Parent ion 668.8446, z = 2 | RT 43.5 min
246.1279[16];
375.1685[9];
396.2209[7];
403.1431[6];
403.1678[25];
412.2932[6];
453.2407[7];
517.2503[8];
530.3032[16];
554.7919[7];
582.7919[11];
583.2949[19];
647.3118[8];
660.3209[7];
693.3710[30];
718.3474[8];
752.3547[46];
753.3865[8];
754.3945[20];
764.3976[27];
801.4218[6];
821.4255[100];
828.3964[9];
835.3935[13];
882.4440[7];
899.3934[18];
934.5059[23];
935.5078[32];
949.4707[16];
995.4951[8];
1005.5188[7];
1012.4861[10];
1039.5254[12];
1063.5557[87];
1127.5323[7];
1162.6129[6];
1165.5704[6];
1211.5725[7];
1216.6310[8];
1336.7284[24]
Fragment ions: {"y5": 530.3032, "y6 +Y": 693.3710, "y7 +A": 764.3976, "y8 +G": 821.4255, "y9 +L": 934.5059, "y10 +E": 1063.5557, "y11 +V": 1162.6129, "b3 +C[Propionamide]VE": 403.1678, "a2": 246.1279, "a3": 375.1685, "precursor-NH3^2+": 660.3209}
Match: C[Propionamide]VELGAYGQAVR, 99%
Molecular formula: C57H93N17O18S
Backbone bonds with an ion: 7 of 11
Taxon: Homo sapiens
Observed mass: 1335.675 Da
Residues whose order the peaks leave open: G8-R12

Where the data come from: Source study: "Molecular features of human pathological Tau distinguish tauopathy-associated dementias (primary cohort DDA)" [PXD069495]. The sample was taken from Homo sapiens. The sample: material: cerebral cortex; clinical group: chronic traumatic encephalopathy; extract: sarkosyl-insoluble fraction. Protease for the digest: trypsin. Data were collected on timsTOF Pro.